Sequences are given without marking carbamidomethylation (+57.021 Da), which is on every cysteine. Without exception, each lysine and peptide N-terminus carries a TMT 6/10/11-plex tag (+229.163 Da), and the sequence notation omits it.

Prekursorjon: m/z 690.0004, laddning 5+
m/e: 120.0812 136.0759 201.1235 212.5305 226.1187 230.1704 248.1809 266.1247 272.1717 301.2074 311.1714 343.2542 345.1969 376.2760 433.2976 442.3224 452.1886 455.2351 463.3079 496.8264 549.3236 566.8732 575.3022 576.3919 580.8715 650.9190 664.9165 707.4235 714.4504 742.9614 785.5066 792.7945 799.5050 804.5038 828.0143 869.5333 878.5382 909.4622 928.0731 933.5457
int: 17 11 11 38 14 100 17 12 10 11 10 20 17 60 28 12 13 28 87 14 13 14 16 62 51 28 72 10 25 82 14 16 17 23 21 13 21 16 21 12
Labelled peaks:
  201.1235 int(TV)
  230.1704 whole tag
  266.1247 int(HQ)
  343.2542 b1
  376.2760 y1
  442.3224 b2
  463.3079 y2
  496.8264 b7^2+
  576.3919 y3
  580.8715 b9^2+
  664.9165 b11^2+
  707.4235 b19^3+
  714.4504 b12^2+
  742.9614 b13^2+
  792.7945 b21^3+
  799.5050 b14^2+
  804.5038 y5
  828.0143 b15^2+
  869.5333 b16-H2O^2+
  878.5382 b16^2+
  928.0731 b17^2+
  933.5457 y6
Plausible peptides:
#1 LVSRPPLPAPAVGIGTVHQQQHEDILSK (0.99)
Chemical formula: C149[13C]8H259N41[15N]2O43; Explained intensity: 71%; Bonds covered: 18 of 27; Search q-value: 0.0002; Protein: 2-oxoadipate dehydrogenase complex component E1 (Dhtkd1, A2ATU0); Protein positions: 890-917; Protein's organism: Mus musculus; Stretches of unproven order: S3-L7, P8-A9, P10-A11, H18-Q19, D24-I25

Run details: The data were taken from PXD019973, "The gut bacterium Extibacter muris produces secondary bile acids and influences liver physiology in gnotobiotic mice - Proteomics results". The material is from Mus musculus. Sample conditions: material: liver. The sample was digested using trypsin. Instrument used: Q Exactive HF.